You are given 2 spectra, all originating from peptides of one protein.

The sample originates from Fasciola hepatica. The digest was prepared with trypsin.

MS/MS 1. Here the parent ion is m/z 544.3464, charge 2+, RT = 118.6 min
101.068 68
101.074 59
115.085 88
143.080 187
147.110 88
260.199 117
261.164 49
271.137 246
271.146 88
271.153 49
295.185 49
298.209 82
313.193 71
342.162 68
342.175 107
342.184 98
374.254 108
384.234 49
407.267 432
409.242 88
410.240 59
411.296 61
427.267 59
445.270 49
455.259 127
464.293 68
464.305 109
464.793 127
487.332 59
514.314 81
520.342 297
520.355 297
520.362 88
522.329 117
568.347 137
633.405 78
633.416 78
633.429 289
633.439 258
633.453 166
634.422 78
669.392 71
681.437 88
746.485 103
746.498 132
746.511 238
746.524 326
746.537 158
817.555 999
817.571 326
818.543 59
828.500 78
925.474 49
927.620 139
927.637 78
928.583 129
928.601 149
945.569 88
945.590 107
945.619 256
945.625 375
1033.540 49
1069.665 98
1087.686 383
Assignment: AAQALLLFLK - 0.99
Peak labels:
101.068 68 ?
101.074 59 ?
115.085 88 a2
143.080 187 b2
147.110 88 y1
260.199 117 y2
261.164 49 ?
271.137 246 b3
271.146 88 ?
271.153 49 ?
295.185 49 ?
298.209 82 ?
313.193 71 ?
342.162 68 ?
342.175 107 b4
342.184 98 ?
374.254 108 ?
384.234 49 ?
407.267 432 y3
409.242 88 ?
410.240 59 ?
411.296 61 int. ALLL
427.267 59 a5
445.270 49 ?
455.259 127 b5
464.293 68 ?
464.305 109 ?
464.793 127 y8-NH3 2+
487.332 59 ?
514.314 81 ?
520.342 297 ?
520.355 297 y4
520.362 88 ?
522.329 117 ?
568.347 137 b6
633.405 78 ?
633.416 78 ?
633.429 289 y5
633.439 258 ?
633.453 166 ?
634.422 78 ?
669.392 71 ?
681.437 88 b7
746.485 103 ?
746.498 132 ?
746.511 238 y6
746.524 326 ?
746.537 158 ?
817.555 999 y7
817.571 326 ?
818.543 59 ?
828.500 78 b8
925.474 49 ?
927.620 139 ?
927.637 78 ?
928.583 129 y8-NH3
928.601 149 ?
945.569 88 ?
945.590 107 ?
945.619 256 y8
945.625 375 ?
1033.540 49 ?
1069.665 98 ?
1087.686 383 precursor

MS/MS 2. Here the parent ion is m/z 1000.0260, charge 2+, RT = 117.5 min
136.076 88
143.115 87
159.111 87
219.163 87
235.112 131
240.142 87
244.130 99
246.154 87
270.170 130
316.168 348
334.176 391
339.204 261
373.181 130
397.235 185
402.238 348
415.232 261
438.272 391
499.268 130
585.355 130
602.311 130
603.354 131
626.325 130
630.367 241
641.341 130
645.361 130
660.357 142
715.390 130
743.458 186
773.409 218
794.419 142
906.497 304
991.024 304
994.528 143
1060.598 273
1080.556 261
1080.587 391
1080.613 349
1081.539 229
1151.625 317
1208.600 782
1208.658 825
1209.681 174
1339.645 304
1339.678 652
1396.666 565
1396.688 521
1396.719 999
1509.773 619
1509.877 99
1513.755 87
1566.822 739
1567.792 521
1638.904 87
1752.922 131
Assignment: VFSVGLGMGASSYLVEGVAR - 0.90
Peak labels:
136.076 88 Y immonium
143.115 87 ?
159.111 87 ?
219.163 87 ?
235.112 131 ?
240.142 87 ?
244.130 99 int. SVG
246.154 87 y2
270.170 130 ?
316.168 348 b3-H2O
334.176 391 b3
339.204 261 ?
373.181 130 ?
397.235 185 ?
402.238 348 y4
415.232 261 b4-H2O
438.272 391 ?
499.268 130 ?
585.355 130 ?
602.311 130 ?
603.354 131 b6
626.325 130 ?
630.367 241 y6
641.341 130 ?
645.361 130 ?
660.357 142 ?
715.390 130 ?
743.458 186 ?
773.409 218 b8-H2O
794.419 142 ?
906.497 304 y8
991.024 304 precursor-H2O 2+
994.528 143 ?
1060.598 273 ?
1080.556 261 y10
1080.587 391 ?
1080.613 349 ?
1081.539 229 ?
1151.625 317 y11
1208.600 782 ?
1208.658 825 ?
1209.681 174 ?
1339.645 304 ?
1339.678 652 y13
1396.666 565 ?
1396.688 521 y14
1396.719 999 ?
1509.773 619 y15
1509.877 99 ?
1513.755 87 ?
1566.822 739 y16
1567.792 521 ?
1638.904 87 ?
1752.922 131 y18

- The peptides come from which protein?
  von Willebrand factor A domain-containing protein 5A (D915_008121, A0A4E0RY86).

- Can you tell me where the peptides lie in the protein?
  AAQALLLFLK (206-215), VFSVGLGMGASSYLVEGVAR (314-333).

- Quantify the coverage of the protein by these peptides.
  The coverage comes to 30 of 733 residues, or 4%.